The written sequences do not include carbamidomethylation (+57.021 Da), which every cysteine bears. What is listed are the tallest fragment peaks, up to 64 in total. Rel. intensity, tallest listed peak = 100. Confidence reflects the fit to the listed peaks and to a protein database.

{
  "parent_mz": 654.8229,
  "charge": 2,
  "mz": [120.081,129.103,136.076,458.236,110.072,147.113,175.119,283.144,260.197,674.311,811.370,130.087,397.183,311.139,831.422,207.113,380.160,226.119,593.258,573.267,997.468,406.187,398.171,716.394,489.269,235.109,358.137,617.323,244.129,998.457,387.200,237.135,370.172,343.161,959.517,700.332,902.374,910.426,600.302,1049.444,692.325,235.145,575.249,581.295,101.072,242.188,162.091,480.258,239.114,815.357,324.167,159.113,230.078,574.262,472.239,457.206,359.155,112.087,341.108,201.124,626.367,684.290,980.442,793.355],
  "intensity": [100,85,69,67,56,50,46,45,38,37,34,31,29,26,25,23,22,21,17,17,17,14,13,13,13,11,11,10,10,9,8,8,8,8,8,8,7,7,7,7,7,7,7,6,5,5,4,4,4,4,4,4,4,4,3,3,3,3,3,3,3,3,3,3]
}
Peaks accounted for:
147.113  y1
260.197  y2
489.269  y4
617.323  y5
716.394  y6
831.422  y7
959.517  y8
480.258  y8++
581.295  y10++
235.109  b2
593.258  b5
692.325  b6
129.103  y1-H2O
130.087  y1-NH3
242.188  y2-H2O
472.239  y4-NH3
600.302  y5-NH3
575.249  b5-H2O
674.311  b6-H2O
207.113  a2
343.161  internal DVQ
358.137  internal QND
359.155  internal DKD
457.206  internal DVQN
101.072  immonium Q
120.081  immonium F
ID: FSDKDVQNDIK
Confidence: 0.99
Theoretical neutral mass: 1307.6357 Da | Precursor error: -3.4 ppm | Matched intensity: 47% | Protein: Endoplasmic reticulum chaperone BiP (grp78, P78695) | Residues: 113-123 | Organism: Neurospora crassa | Precursor neutral mass: 1307.631 Da | Residues the ladder does not order: N8-D9

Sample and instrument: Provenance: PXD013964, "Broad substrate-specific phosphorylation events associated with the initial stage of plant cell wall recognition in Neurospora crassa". Species sampled: Neurospora crassa. The sample: strain: FGSC 2489; genotype: wild type; medium: Vogel's salts, pre-grown on 2% sucrose; treatment: D-galacturonic acid + L-rhamnose; dose: 1 mM each; time: 2 minute. The proteins had been digested by trypsin. Instrument | Q Exactive.